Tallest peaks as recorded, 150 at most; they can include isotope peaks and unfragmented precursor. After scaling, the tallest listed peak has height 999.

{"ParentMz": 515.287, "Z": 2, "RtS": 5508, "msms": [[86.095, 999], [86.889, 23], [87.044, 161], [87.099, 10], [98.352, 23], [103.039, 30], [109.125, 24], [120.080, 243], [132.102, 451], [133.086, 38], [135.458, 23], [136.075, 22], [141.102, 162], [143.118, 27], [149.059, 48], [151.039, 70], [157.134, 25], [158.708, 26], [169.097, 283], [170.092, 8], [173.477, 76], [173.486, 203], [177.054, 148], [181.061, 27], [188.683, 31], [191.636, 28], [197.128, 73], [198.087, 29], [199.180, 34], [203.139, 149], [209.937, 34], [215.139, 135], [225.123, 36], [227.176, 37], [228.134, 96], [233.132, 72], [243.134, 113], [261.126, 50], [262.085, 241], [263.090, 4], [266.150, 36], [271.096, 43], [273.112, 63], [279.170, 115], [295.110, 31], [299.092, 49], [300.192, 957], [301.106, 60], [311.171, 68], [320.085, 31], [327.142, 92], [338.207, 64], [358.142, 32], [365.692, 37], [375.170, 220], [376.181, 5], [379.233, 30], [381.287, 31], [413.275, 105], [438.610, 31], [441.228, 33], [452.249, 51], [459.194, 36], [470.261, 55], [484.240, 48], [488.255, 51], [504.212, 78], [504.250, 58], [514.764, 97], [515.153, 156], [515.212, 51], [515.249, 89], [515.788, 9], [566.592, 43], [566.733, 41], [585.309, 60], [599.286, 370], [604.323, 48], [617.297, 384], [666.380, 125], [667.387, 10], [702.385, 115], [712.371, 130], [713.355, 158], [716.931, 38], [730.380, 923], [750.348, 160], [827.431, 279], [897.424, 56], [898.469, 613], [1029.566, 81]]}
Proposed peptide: ELINM(+15.99)IPAI
Estimated confidence: high
Competing matches: n/a
Modifications: oxidation on M5
Molecular formula: C46H80N10O14S
Share of listed intensity explained: 70%
Cleavages seen: 6 of 8
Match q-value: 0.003
Organism: Homo sapiens
Order taken from the database: E1-L2, I3-N4
Annotated peaks: 86.095 -> L/I immonium; 87.099 -> L/I immonium 13C; 132.102 -> y1; 141.102 -> internal PA-28; 169.097 -> internal PA; 199.180 -> internal LI-28; 203.139 -> y2; 215.139 -> a2; 225.123 -> b2-18; 227.176 -> internal LI; 228.134 -> internal IN; 233.132 -> internal M(+15.99)I-28; 243.134 -> b2; 261.126 -> internal M(+15.99)I; 262.085 -> internal NM(+15.99); 263.090 -> internal NM(+15.99) 13C; 300.192 -> y3; 338.207 -> b3-18; 375.170 -> internal INM(+15.99); 413.275 -> y4; 452.249 -> b4-18; 470.261 -> b4; 488.255 -> internal LINM(+15.99); 599.286 -> b5-18; 617.297 -> b5; 666.380 -> b6-64; 667.387 -> b6-64 13C; 702.385 -> a6; 712.371 -> b6-18; 713.355 -> b6-17; 730.380 -> b6; 827.431 -> b7; 898.469 -> b8; 1029.566 -> parent

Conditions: The sample under study is from Homo sapiens. The sample: run type: fraction series; strain: SK-N-MC expressing HLA-A*02:01; material: cells; health: Ewing sarcoma; treatment: untreated; extract: HLA class I peptides (bb7.2 immunoprecipitation); fraction: 10. Keep in mind that nobody digested this sample with a protease before measuring it. Measured on Orbitrap Fusion.